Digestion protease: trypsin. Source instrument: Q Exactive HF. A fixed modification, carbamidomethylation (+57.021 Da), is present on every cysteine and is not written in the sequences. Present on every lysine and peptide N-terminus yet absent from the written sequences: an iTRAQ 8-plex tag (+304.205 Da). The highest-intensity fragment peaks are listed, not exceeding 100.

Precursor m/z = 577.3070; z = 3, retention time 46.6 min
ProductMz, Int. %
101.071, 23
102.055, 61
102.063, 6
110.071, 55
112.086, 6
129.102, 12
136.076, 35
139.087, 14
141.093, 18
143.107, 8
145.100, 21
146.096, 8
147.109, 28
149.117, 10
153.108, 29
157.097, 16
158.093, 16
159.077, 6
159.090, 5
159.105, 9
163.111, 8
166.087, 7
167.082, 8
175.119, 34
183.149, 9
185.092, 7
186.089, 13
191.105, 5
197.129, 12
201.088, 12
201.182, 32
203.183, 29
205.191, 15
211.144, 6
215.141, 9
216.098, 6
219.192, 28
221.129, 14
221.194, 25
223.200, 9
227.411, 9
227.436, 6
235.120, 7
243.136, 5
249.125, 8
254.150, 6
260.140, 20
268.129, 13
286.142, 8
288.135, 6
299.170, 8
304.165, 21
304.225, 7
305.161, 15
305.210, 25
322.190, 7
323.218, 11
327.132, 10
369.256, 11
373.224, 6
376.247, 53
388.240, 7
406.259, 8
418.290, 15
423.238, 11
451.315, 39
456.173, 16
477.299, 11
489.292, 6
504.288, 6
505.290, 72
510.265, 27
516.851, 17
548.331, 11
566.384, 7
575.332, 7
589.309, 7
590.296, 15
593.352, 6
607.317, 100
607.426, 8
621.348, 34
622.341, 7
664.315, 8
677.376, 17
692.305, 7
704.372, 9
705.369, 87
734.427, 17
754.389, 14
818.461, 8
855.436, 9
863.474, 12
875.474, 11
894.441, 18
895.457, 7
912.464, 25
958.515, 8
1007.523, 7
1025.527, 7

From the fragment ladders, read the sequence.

The precursor m/z of 577.3070 at charge 3+ translates to a neutral mass of 1728.899 Da.

y-ion series, C-terminus onward, starting at 19.018 (water plus a proton):
y1 175.119: +156.101 = R
y2 322.190: +147.071 = F
y3 423.238: +101.048 = T
y4 510.265: +87.027 = S
y5 607.317: +97.052 = P
y6 754.389: +147.072 = F
y7 855.436: +101.047 = T
y8 912.464: +57.028 = G
MH+ minus the last y ion: 817.44 = a gap (residues unknown)

From a start of one proton (1.007), the b ions read from the N-terminal end:
b1 376.247: +375.240 = A with the terminal +304.21
b2 505.290: +129.043 = E
b4 705.369: +200.079 = maybe A + E; order not shown
b5 818.461: +113.092 = L/I
b6 875.474: +57.013 = G

These steps get as far as AE(200.079 Da)LGTFPSTFR, leaving the gaps open. Any L could be I.

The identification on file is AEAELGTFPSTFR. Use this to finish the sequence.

AE weighs 200.080, for the gap of 200.079.
Its calculated mass is 1728.899 Da, and the precursor gives 1728.899.

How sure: 99%
Assigned peaks: 102.055 = imm(E) | 112.086 = imm(R-NH3) | 158.093 = y1-NH3 | 175.119 = y1 | 268.129 = int(PST-H2O) | 286.142 = int(PST) | 304.165 = y5++ | 305.161 = y2-NH3 | 305.210 = intact tag | 322.190 = y2 | 376.247 = b1 | 423.238 = y3 | 477.299 = a2 | 505.290 = b2 | 510.265 = y4 | 548.331 = a3 | 589.309 = y5-H2O | 590.296 = y5-NH3 | 607.317 = y5 | 677.376 = a4 | 705.369 = b4 | 754.389 = y6 | 818.461 = b5 | 855.436 = y7 | 875.474 = b6 | 894.441 = y8-H2O | 912.464 = y8 | 958.515 = b7-H2O | 1007.523 = y9-H2O | 1025.527 = y9